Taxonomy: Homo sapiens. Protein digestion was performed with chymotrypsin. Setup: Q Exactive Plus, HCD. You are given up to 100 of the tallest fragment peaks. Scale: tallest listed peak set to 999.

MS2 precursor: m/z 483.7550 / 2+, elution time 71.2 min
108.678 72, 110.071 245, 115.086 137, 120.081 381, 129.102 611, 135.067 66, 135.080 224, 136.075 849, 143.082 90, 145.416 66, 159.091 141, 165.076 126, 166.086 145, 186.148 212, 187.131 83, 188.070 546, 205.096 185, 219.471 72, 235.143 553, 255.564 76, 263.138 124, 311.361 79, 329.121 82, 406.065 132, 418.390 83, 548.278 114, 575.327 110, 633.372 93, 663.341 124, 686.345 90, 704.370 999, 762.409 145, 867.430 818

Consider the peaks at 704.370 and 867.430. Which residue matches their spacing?
Measured gap 163.060 versus residue mass 163.063: a match to tyrosine (Y).

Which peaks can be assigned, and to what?
y1 +W: 205.096
y4 +RLT: 575.327
y5 +E: 704.370
y6 +Y: 867.430
b2 +VY: 263.138
b4 +ER: 548.278
b6 +LT: 762.409
a2: 235.143
imm. Y: 136.075
imm. W: 159.091

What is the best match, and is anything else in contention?
#1 VYERLTW (prob. 99%)